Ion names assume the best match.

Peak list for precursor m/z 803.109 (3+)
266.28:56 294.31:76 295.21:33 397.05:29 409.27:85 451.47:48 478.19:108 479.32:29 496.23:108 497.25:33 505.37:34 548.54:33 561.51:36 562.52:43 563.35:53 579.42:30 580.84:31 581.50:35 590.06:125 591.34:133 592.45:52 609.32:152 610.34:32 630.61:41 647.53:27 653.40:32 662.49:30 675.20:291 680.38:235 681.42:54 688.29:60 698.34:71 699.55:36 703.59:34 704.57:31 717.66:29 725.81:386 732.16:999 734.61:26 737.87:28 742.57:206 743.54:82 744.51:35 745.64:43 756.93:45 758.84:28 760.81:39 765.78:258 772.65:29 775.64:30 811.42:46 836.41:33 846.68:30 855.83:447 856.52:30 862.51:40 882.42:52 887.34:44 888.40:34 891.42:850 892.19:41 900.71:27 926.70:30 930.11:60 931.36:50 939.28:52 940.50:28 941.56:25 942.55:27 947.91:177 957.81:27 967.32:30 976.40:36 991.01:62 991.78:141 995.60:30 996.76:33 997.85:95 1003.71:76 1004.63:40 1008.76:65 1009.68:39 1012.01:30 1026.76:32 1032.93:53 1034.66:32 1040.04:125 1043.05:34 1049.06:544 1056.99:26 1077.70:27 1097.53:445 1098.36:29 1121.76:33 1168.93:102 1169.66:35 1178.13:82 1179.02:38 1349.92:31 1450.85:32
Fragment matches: 1121.76: y7; 590.06: y8 2+ +G; 675.20: y10 2+ +GL; 725.81: y11 2+ +T; 855.83: y13 2+ +LF; 891.42: y14 2+ +A; 947.91: y15 2+ +L; 1049.06: y17 2+ +DS; 1097.53: y18 2+ +P; 732.16: y18 3+; 765.78: y19 3+ +T; 698.34: b7; 811.42: b8 +L; 478.19: y11-H2O 3+; 409.27: b4-H2O; 496.23: b5-H2O; 609.32: b6-H2O; 680.38: b7-H2O; 1040.04: y17-NH3 2+ or y17-H2O 2+; 497.25: b5-H2O isotope; 610.34: b6-H2O isotope; 681.42: b7-H2O isotope
Possible sequences:
* [+42.0106]-ATPDSLALFTGLGLSENK[+304.2054]AR [99%]
Matched intensity: 61%; Backbone bonds with an ion: 11 of 19; Precursor neutral mass: 2406.305 Da; Order taken from the database: D4-S5, G11-L12, L14-R20

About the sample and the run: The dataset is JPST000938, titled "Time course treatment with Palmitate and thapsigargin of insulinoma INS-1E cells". Species: Rattus rattus. Sample details: material: INS-1E insulinoma cells; strain: INS-1E. enzyme=trypsin. Recorded with CID fragmentation (instrument: LTQ Orbitrap Velos). Expect fragment mass errors of up to 0.5 m/z.